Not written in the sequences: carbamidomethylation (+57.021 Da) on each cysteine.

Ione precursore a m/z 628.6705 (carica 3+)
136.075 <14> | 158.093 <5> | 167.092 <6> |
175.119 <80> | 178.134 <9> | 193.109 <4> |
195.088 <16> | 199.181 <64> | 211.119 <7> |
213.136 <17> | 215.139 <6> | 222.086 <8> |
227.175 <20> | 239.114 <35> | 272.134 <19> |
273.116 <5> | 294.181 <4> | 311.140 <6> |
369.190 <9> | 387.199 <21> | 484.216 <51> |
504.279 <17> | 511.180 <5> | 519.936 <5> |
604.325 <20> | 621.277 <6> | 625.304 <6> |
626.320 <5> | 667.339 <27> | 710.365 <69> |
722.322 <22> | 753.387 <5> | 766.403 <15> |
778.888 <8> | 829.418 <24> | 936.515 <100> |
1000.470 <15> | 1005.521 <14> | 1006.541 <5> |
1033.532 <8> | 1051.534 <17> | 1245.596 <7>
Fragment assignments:
136.08	imm. Y
158.09	y1-NH3
175.12	y1
199.18	a2
211.12	int. TH-CO
215.14	int. LT
227.18	b2
239.11	int. TH
272.13	y2-H2O
273.12	y2-NH3
369.19	int. PDR
484.22	int. PDRN(deam)
504.28	y4
604.33	y10++
667.34	y5
710.37	y12++
766.40	y6
778.89	y13++
829.42	y14++
936.52	y8
1005.52	b9
1033.53	y9-H2O
1051.53	y9
Shortlist:
- LLTHPDRN(deam)GIVYTLDR (98%)
Mods: deamidation on N8 | Formula: C83H134N24O26 | Mass error: -0.2 ppm | Explained intensity: 79% | Order not fixed by the main ion series: P5-D6, T13-D15

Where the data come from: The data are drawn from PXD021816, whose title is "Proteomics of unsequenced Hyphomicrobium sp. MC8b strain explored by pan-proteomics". Sample source (organism): Hyphomicrobium sp. MC8b. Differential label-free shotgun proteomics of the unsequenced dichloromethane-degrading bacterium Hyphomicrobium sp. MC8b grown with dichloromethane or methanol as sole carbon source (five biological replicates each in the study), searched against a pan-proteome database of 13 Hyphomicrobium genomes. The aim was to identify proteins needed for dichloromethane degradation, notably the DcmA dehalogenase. Sample conditions: strain: MC8b; material: cells; medium: mineral minimal medium; time: exponential phase; genome: PRJEB40967. Proteins were proteolysed with trypsin. Spectra from Q Exactive HF.